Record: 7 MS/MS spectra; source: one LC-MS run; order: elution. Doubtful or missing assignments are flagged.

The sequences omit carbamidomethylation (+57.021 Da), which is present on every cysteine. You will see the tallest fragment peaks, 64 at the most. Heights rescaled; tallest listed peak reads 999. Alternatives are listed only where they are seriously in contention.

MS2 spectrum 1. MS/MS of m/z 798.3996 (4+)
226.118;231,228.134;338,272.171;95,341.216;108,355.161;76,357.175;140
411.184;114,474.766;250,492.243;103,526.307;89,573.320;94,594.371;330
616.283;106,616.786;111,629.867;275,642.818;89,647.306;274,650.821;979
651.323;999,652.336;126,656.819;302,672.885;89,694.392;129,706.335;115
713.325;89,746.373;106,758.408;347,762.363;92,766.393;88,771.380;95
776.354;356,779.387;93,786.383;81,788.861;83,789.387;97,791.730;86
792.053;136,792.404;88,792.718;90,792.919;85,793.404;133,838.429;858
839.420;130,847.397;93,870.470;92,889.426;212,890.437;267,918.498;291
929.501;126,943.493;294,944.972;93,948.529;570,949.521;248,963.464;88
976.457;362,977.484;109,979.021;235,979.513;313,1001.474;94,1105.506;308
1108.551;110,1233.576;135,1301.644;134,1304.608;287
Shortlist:
1. RAPLRPEVPEIQECPIAQESLESQEQR selected as M+1 - 70%
2. RAPLRPEVPEIQECPIAQ(+0.98)ESLESQEQR - 20%
Deamidation and a 13C precursor both add about 1 Da.
From protein: Gem-associated protein 7 (GEMIN7, Q9H840)
Species: Homo sapiens
Observed mass: 3189.569 Da (M+1 peak)
Peak labels for the leading candidate:
226.118;231 ?,228.134;338 ?,272.171;95 ?,341.216;108 ?,355.161;76 ?,357.175;140 ?
411.184;114 ?,474.766;250 ?,492.243;103 ?,526.307;89 ?,573.320;94 b10^2,594.371;330 b5
616.283;106 ?,616.786;111 ?,629.867;275 b11^2,642.818;89 ?,647.306;274 y5,650.821;979 ?
651.323;999 ?,652.336;126 ?,656.819;302 ?,672.885;89 ?,694.392;129 ?,706.335;115 ?
713.325;89 ?,746.373;106 ?,758.408;347 b13^2,762.363;92 ?,766.393;88 ?,771.380;95 ?
776.354;356 y6,779.387;93 ?,786.383;81 ?,788.861;83 ?,789.387;97 ?,791.730;86 ?
792.053;136 ?,792.404;88 ?,792.718;90 ?,792.919;85 ?,793.404;133 ?,838.429;858 b14^2
839.420;130 ?,847.397;93 ?,870.470;92 ?,889.426;212 y7,890.437;267 y7 M+1,918.498;291 ?
929.501;126 ?,943.493;294 b16^2,944.972;93 ?,948.529;570 ?,949.521;248 ?,963.464;88 ?
976.457;362 y8,977.484;109 ?,979.021;235 b17^2,979.513;313 ?,1001.474;94 ?,1105.506;308 y9
1108.551;110 ?,1233.576;135 y10,1301.644;134 ?,1304.608;287 y11

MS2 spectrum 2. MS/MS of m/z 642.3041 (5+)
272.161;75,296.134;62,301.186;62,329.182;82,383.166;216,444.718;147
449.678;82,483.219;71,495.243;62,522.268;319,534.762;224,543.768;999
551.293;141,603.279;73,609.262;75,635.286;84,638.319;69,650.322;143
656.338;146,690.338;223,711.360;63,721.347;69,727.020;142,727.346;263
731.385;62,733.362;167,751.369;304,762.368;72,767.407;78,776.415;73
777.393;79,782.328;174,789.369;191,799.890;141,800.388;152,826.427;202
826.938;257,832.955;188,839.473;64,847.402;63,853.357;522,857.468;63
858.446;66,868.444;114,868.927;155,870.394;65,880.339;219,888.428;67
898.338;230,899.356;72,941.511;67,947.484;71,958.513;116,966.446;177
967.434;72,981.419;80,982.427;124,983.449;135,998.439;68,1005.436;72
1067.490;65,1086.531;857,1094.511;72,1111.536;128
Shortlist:
1. GTHSPESDSIQWFHN(+0.98)GNLIPTHTQPSYR - 70%
2. GTHSPESDSIQWFHNGN(+0.98)LIPTHTQPSYR - 15%
Too few site-determining ions to place the modification firmly.
Observed mass: 3206.484 Da
Peak labels for the leading candidate:
272.161;75 ?,296.134;62 b3,301.186;62 ?,329.182;82 internal SIQ,383.166;216 b4,444.718;147 y7^2
449.678;82 b9^2,483.219;71 ?,495.243;62 y8^2,522.268;319 y4,534.762;224 y9-H2O^2,543.768;999 y9^2
551.293;141 ?,603.279;73 ?,609.262;75 b6,635.286;84 ?,638.319;69 ?,650.322;143 y5
656.338;146 ?,690.338;223 y17^3,711.360;63 ?,721.347;69 ?,727.020;142 ?,727.346;263 ?
731.385;62 ?,733.362;167 y6-H2O,751.369;304 y6,762.368;72 ?,767.407;78 ?,776.415;73 ?
777.393;79 ?,782.328;174 ?,789.369;191 ?,799.890;141 y14^2,800.388;152 y14^2 M+1,826.427;202 ?
826.938;257 ?,832.955;188 ?,839.473;64 ?,847.402;63 ?,853.357;522 ?,857.468;63 ?
858.446;66 ?,868.444;114 ?,868.927;155 ?,870.394;65 ?,880.339;219 b9-H2O,888.428;67 y7
898.338;230 b9,899.356;72 ?,941.511;67 ?,947.484;71 ?,958.513;116 ?,966.446;177 ?
967.434;72 ?,981.419;80 ?,982.427;124 ?,983.449;135 ?,998.439;68 ?,1005.436;72 ?
1067.490;65 ?,1086.531;857 y9,1094.511;72 ?,1111.536;128 ?

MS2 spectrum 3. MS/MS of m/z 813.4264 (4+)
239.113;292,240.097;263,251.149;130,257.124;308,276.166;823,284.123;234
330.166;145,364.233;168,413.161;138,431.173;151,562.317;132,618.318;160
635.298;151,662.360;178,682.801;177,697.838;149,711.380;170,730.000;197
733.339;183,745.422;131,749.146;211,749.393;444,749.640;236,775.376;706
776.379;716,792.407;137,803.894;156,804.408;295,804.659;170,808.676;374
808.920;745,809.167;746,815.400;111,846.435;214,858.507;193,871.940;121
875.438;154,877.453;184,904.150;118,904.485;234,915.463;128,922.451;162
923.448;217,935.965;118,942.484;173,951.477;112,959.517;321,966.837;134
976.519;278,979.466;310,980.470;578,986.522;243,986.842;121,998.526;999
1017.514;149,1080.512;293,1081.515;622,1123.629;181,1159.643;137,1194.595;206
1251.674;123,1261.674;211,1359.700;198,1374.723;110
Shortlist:
1. QQPADAAARPGVHETLNEIQHQLQLLDTR selected as M+1 - 90%
Explained intensity: 43%
From protein: EMILIN-1 (EMILIN1, Q9Y6C2)
Species: Homo sapiens
Observed mass: 3249.676 Da (M+1 peak)
Peak labels:
239.113;292 b2-H2O,240.097;263 b2-NH3,251.149;130 ?,257.124;308 b2,276.166;823 y2,284.123;234 internal PAD
330.166;145 internal LDT,364.233;168 ?,413.161;138 ?,431.173;151 ?,562.317;132 y9^2,618.318;160 ?
635.298;151 ?,662.360;178 ?,682.801;177 ?,697.838;149 ?,711.380;170 ?,730.000;197 ?
733.339;183 ?,745.422;131 y6,749.146;211 y27^4,749.393;444 y27^4 M+1,749.640;236 y27^4 M+2,775.376;706 ?
776.379;716 ?,792.407;137 ?,803.894;156 ?,804.408;295 ?,804.659;170 ?,808.676;374 precursor-H2O^4
808.920;745 precursor-NH3^4,809.167;746 precursor-NH3^4 M+1,815.400;111 ?,846.435;214 ?,858.507;193 y7,871.940;121 ?
875.438;154 ?,877.453;184 ?,904.150;118 y24^3,904.485;234 y24^3 M+1,915.463;128 ?,922.451;162 ?
923.448;217 ?,935.965;118 ?,942.484;173 y25^3,951.477;112 ?,959.517;321 ?,966.837;134 ?
976.519;278 ?,979.466;310 ?,980.470;578 ?,986.522;243 ?,986.842;121 ?,998.526;999 y27^3
1017.514;149 ?,1080.512;293 ?,1081.515;622 ?,1123.629;181 y9,1159.643;137 ?,1194.595;206 ?
1251.674;123 y10,1261.674;211 ?,1359.700;198 ?,1374.723;110 ?

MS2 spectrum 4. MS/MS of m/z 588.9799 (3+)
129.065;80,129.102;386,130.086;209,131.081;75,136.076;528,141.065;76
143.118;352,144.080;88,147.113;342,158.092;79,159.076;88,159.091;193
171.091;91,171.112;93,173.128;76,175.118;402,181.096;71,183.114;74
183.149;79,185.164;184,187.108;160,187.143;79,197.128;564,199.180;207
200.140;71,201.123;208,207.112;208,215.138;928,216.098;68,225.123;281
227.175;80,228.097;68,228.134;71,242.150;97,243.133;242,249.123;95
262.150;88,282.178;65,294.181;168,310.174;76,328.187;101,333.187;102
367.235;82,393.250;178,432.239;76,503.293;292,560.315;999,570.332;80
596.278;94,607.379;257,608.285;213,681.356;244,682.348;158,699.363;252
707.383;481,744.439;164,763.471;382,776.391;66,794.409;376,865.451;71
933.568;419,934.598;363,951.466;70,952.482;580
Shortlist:
1. QIEINTISASFGGLASR selected as M+1 - 90%
Explained intensity: 33%
From protein: Glutathione synthetase (GSS, P48637)
Species: Homo sapiens
Observed mass: 1763.918 Da (M+1 peak)
Peak labels:
129.065;80 ?,129.102;386 ?,130.086;209 ?,131.081;75 ?,136.076;528 ?,141.065;76 ?
143.118;352 ?,144.080;88 ?,147.113;342 ?,158.092;79 y1-NH3,159.076;88 ?,159.091;193 ?
171.091;91 ?,171.112;93 ?,173.128;76 ?,175.118;402 y1,181.096;71 ?,183.114;74 ?
183.149;79 ?,185.164;184 ?,187.108;160 ?,187.143;79 ?,197.128;564 ?,199.180;207 ?
200.140;71 ?,201.123;208 ?,207.112;208 ?,215.138;928 ?,216.098;68 ?,225.123;281 b2-NH3
227.175;80 ?,228.097;68 ?,228.134;71 internal GGL,242.150;97 b2,243.133;242 ?,249.123;95 ?
262.150;88 y2,282.178;65 ?,294.181;168 ?,310.174;76 ?,328.187;101 ?,333.187;102 y3
367.235;82 ?,393.250;178 ?,432.239;76 ?,503.293;292 y5,560.315;999 y6,570.332;80 ?
596.278;94 ?,607.379;257 ?,608.285;213 ?,681.356;244 b6-H2O,682.348;158 ?,699.363;252 b6
707.383;481 y7,744.439;164 ?,763.471;382 ?,776.391;66 ?,794.409;376 y8,865.451;71 y9
933.568;419 ?,934.598;363 ?,951.466;70 ?,952.482;580 y10

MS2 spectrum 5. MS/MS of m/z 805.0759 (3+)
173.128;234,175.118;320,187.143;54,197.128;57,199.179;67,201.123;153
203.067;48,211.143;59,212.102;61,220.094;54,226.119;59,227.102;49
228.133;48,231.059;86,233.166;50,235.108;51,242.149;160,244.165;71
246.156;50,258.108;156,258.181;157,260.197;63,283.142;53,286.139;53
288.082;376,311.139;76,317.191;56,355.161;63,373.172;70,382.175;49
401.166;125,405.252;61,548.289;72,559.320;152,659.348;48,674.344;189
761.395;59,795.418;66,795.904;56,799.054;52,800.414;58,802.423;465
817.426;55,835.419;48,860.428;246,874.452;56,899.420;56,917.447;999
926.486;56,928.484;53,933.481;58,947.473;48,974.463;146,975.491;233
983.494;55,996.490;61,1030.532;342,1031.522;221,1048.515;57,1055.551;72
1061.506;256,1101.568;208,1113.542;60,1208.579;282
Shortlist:
1. VALQDAASGLQEQALGWDELAAR selected as M+1 - 85%
Explained intensity: 38%
From protein: Multimerin-2 (MMRN2, Q9H8L6)
Species: Homo sapiens
Observed mass: 2412.206 Da (M+1 peak)
Peak labels:
173.128;234 ?,175.118;320 y1,187.143;54 ?,197.128;57 ?,199.179;67 ?,201.123;153 ?
203.067;48 ?,211.143;59 ?,212.102;61 ?,220.094;54 ?,226.119;59 ?,227.102;49 ?
228.133;48 ?,231.059;86 ?,233.166;50 ?,235.108;51 ?,242.149;160 internal ALG,244.165;71 ?
246.156;50 y2,258.108;156 internal DAA,258.181;157 ?,260.197;63 ?,283.142;53 ?,286.139;53 ?
288.082;376 ?,311.139;76 ?,317.191;56 y3,355.161;63 ?,373.172;70 ?,382.175;49 ?
401.166;125 ?,405.252;61 ?,548.289;72 ?,559.320;152 y5,659.348;48 ?,674.344;189 y6
761.395;59 ?,795.418;66 ?,795.904;56 ?,799.054;52 ?,800.414;58 y14^2,802.423;465 ?
817.426;55 ?,835.419;48 ?,860.428;246 y7,874.452;56 ?,899.420;56 ?,917.447;999 y8
926.486;56 b10,928.484;53 ?,933.481;58 ?,947.473;48 ?,974.463;146 ?,975.491;233 ?
983.494;55 ?,996.490;61 ?,1030.532;342 y9,1031.522;221 ?,1048.515;57 ?,1055.551;72 ?
1061.506;256 ?,1101.568;208 y10,1113.542;60 ?,1208.579;282 ?

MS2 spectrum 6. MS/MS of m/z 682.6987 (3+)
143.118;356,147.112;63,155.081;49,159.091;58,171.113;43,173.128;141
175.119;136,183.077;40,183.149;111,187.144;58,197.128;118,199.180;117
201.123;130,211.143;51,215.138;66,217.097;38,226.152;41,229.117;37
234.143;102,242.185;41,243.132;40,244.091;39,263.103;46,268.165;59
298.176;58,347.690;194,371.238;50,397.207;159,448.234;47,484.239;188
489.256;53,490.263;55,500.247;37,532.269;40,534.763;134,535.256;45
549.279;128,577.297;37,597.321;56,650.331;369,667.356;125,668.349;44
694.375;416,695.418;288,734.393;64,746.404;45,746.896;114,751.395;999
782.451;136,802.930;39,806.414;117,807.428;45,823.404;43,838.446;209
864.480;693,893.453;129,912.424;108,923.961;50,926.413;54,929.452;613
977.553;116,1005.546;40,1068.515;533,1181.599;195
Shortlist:
1. (+43.01)-FDIKSFCKILGPLSYSK - 90%
2. FDIKSFCK(+43.01)ILGPLSYSK - 5%
Too few site-determining ions to place the modification firmly.
Explained intensity: 37%
From protein: Lumican (LUM, P51884)
Species: Homo sapiens
Observed mass: 2045.074 Da
Peak labels for the leading candidate:
143.118;356 ?,147.112;63 y1,155.081;49 ?,159.091;58 ?,171.113;43 ?,173.128;141 ?
175.119;136 ?,183.077;40 ?,183.149;111 ?,187.144;58 ?,197.128;118 ?,199.180;117 ?
201.123;130 ?,211.143;51 ?,215.138;66 ?,217.097;38 ?,226.152;41 ?,229.117;37 ?
234.143;102 y2,242.185;41 ?,243.132;40 ?,244.091;39 ?,263.103;46 ?,268.165;59 internal LGP
298.176;58 internal PLS,347.690;194 y6^2,371.238;50 ?,397.207;159 y3,448.234;47 ?,484.239;188 y4
489.256;53 ?,490.263;55 ?,500.247;37 ?,532.269;40 ?,534.763;134 ?,535.256;45 b8^2
549.279;128 internal FCKI,577.297;37 ?,597.321;56 y5,650.331;369 ?,667.356;125 ?,668.349;44 ?
694.375;416 y6,695.418;288 ?,734.393;64 ?,746.404;45 ?,746.896;114 ?,751.395;999 y7
782.451;136 ?,802.930;39 ?,806.414;117 ?,807.428;45 ?,823.404;43 ?,838.446;209 ?
864.480;693 y8,893.453;129 ?,912.424;108 ?,923.961;50 ?,926.413;54 ?,929.452;613 ?
977.553;116 y9,1005.546;40 ?,1068.515;533 ?,1181.599;195 ?

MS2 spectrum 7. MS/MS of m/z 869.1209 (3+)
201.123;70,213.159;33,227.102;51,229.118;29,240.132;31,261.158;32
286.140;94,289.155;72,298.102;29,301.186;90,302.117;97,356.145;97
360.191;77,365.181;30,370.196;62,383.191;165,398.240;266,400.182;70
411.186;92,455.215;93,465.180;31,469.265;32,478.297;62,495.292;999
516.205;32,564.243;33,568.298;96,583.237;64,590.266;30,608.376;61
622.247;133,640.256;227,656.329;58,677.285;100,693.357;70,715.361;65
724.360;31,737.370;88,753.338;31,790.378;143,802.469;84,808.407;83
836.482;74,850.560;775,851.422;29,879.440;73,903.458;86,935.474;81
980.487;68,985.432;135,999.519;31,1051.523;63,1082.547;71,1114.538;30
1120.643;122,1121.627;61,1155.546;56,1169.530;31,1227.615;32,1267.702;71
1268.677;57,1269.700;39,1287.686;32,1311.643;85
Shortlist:
1. Q(+0.98)EGLDGGLPEEVLFGNLDLLPPPGK - 60%
2. QEGLDGGLPEEVLFGNLDLLPPPGK selected as M+1 - 30%
Deamidation and a 13C precursor both add about 1 Da.
From protein: Cell cycle and apoptosis regulator protein 2 (CCAR2, Q8N163)
Species: Homo sapiens
Observed mass: 2604.341 Da
Peak labels for the leading candidate:
201.123;70 ?,213.159;33 ?,227.102;51 ?,229.118;29 ?,240.132;31 ?,261.158;32 ?
286.140;94 internal GLD,289.155;72 ?,298.102;29 b3-H2O,301.186;90 y3,302.117;97 ?,356.145;97 internal PEE
360.191;77 ?,365.181;30 ?,370.196;62 ?,383.191;165 ?,398.240;266 y4,400.182;70 internal GNLD
411.186;92 b4-H2O,455.215;93 internal PEEV,465.180;31 ?,469.265;32 ?,478.297;62 ?,495.292;999 y5
516.205;32 ?,564.243;33 ?,568.298;96 internal PEEVL,583.237;64 b6-H2O,590.266;30 ?,608.376;61 y6
622.247;133 ?,640.256;227 b7-H2O,656.329;58 ?,677.285;100 ?,693.357;70 ?,715.361;65 internal PEEVLF
724.360;31 ?,737.370;88 ?,753.338;31 b8-H2O,790.378;143 ?,802.469;84 ?,808.407;83 ?
836.482;74 y8,850.560;775 ?,851.422;29 ?,879.440;73 ?,903.458;86 ?,935.474;81 ?
980.487;68 ?,985.432;135 ?,999.519;31 ?,1051.523;63 ?,1082.547;71 ?,1114.538;30 ?
1120.643;122 y11,1121.627;61 ?,1155.546;56 ?,1169.530;31 ?,1227.615;32 ?,1267.702;71 y12
1268.677;57 ?,1269.700;39 ?,1287.686;32 ?,1311.643;85 ?

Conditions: Organism: Homo sapiens. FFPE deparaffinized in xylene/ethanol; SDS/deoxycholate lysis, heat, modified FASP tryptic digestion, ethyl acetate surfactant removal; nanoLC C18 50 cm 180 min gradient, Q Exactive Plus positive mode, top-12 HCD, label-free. Peptides were generated by digestion with trypsin. For these spectra the fragmentation method was HCD.